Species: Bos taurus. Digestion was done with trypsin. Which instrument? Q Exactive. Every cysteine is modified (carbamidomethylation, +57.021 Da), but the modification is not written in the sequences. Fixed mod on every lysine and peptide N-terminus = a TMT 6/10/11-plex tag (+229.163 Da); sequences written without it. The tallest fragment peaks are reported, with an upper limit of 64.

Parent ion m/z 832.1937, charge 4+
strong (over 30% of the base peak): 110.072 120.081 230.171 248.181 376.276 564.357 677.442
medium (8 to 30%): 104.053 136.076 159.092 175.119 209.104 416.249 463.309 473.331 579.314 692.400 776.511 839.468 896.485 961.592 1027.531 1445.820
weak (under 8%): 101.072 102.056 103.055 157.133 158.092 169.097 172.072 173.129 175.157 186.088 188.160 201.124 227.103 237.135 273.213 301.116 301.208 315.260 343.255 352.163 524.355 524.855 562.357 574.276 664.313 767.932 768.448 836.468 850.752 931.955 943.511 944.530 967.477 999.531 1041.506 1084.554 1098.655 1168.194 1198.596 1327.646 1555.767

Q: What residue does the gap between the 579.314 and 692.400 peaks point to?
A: The residue mass of leucine or isoleucine (L/I) is 113.084, which matches the gap of 113.086.

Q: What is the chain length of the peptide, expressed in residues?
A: It contains 25 residues.

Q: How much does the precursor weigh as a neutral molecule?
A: In daltons, 3324.746, from (m/z − 1.00728) × 4.

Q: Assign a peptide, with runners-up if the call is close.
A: WYLFGMGNEIDVHAAFFHGQVLTSK [90%]

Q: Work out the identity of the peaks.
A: 376.276 (y1), 463.309 (y2), 564.357 (y3), 677.442 (y4), 776.511 (y5), 961.592 (y7), 1098.655 (y8), 767.932 (y12++), 836.468 (y13++), 943.511 (y15++), 416.249 (b1), 579.314 (b2), 692.400 (b3), 839.468 (b4), 896.485 (b5), 1027.531 (b6), 1084.554 (b7), 1198.596 (b8), 1327.646 (b9), 1555.767 (b11), 931.955 (b14++), 967.477 (b15++), 850.752 (b20+++), 1445.820 (y11-H2O), 999.531 (a6), 158.092 (int. GQ-CO), 172.072 (int. GN), 186.088 (int. GQ), 209.104 (int. HA), 237.135 (int. VH), 301.116 (int. GNE), 352.163 (int. DVH), 101.072 (imm(Q)), 102.056 (imm(E)), 104.053 (imm(M)), 110.072 (imm(H)), 120.081 (imm(F)), 136.076 (imm(Y)), 159.092 (imm(W)), 230.171 (cleaved tag)

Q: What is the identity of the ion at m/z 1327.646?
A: You are looking at b9 at m/z 1327.646, which corresponds to the first 9 residues (WYLFGMGNE), charge 1+.

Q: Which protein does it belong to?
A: ferroxidase (CP, A0A3Q1NJB1), residues 283 to 307.

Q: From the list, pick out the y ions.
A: y1, y2, y3, y4, y5, y7, y8, y12, y13 and y15.

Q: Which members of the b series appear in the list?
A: b1, b2, b3, b4, b5, b6, b7, b8, b9, b11, b14, b15 and b20.